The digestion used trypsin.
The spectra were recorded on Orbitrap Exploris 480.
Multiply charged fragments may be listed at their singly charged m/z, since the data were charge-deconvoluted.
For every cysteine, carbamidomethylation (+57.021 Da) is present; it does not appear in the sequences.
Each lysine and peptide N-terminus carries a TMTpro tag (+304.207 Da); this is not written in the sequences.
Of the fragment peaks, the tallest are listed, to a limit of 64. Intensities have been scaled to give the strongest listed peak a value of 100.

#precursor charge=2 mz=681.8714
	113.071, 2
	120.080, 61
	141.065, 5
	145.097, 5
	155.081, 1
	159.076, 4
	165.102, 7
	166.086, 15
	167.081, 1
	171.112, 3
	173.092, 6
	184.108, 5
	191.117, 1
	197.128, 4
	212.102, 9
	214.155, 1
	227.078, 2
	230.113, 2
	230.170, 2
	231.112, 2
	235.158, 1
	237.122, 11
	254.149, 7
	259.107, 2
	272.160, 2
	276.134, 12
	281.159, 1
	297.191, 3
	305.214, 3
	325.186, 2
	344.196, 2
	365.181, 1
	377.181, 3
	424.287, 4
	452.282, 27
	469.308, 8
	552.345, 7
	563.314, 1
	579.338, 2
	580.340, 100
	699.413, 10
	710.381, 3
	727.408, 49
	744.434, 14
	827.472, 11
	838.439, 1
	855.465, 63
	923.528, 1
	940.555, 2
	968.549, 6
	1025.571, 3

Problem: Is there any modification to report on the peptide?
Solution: None to report.

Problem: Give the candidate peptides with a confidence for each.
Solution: FQFQIGTAF
Estimated confidence: high, 99%

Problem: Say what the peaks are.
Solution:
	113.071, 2 none
	120.080, 61 immonium F
	141.065, 5 internal-GT-18
	145.097, 5 internal-TA-28
	155.081, 1 internal-TA-18
	159.076, 4 internal-GT
	165.102, 7 none
	166.086, 15 y1
	167.081, 1 none
	171.112, 3 internal-IG
	173.092, 6 internal-TA
	184.108, 5 none
	191.117, 1 none
	197.128, 4 none
	212.102, 9 internal-GTA-18
	214.155, 1 none
	227.078, 2 none
	230.113, 2 internal-GTA
	230.170, 2 none
	231.112, 2 none
	235.158, 1 none
	237.122, 11 y2
	254.149, 7 internal-IGT-18
	259.107, 2 none
	272.160, 2 internal-IGT
	276.134, 12 internal-QF
	281.159, 1 none
	297.191, 3 none
	305.214, 3 tag ion
	325.186, 2 none
	344.196, 2 none
	365.181, 1 none
	377.181, 3 y4-18
	424.287, 4 a1
	452.282, 27 b1
	469.308, 8 none
	552.345, 7 a2
	563.314, 1 b2-17
	579.338, 2 none
	580.340, 100 b2
	699.413, 10 a3
	710.381, 3 b3-17
	727.408, 49 b3
	744.434, 14 none
	827.472, 11 a4
	838.439, 1 b4-17
	855.465, 63 b4
	923.528, 1 none
	940.555, 2 a5
	968.549, 6 b5
	1025.571, 3 b6

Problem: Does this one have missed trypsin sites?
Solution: No.